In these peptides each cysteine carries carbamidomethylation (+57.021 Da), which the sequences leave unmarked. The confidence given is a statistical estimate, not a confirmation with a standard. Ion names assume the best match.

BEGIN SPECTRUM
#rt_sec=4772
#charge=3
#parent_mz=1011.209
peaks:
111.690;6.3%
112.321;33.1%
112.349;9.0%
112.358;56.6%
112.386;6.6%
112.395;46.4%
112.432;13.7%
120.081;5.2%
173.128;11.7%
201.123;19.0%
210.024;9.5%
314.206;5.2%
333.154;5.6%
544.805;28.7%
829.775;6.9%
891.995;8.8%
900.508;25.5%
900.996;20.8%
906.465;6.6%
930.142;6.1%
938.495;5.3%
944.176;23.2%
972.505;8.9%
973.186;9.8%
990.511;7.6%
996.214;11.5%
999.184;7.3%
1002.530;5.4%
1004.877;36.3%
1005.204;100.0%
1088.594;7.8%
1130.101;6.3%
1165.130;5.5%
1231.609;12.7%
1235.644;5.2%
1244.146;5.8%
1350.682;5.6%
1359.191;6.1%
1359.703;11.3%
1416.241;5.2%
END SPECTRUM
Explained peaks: 173.128 is a(2) | 201.123 is b(2) | 314.206 is b(3) | 544.805 is y(9)^2 | 891.995 is y(16)-NH3^2 | 900.508 is y(16)^2 | 1004.877 is parent-H2O^3 | 1005.204 is parent-NH3^3 | 1088.594 is y(9) | 1165.130 is y(21)^2 | 1231.609 is b(12) | 1235.644 is y(23)-NH3^2 | 1244.146 is y(23)^2 | 1350.682 is y(25)-NH3^2 | 1359.191 is y(25)^2 | 1359.703 is y(25)^2 M+1
Call: TVLTESAAKNTDAVRAAKDEVSESRRLL with an M+1 precursor 0.20; or TVLTESAAKNTDAVR[Deamidated]AAKDEVSESRRLL 0.10

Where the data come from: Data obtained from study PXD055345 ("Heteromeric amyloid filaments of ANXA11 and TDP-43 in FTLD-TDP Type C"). Sample species: Homo sapiens. Experimental condition: material: prefrontal cortex, sarkosyl-insoluble filament extract; clinical group: FTLD-TDP type C; extract: sarkosyl-insoluble, chymotrypsin digest; fraction: 1. The enzyme used for digestion was chymotrypsin. The spectra come from Q Exactive Plus, and fragmentation was by HCD.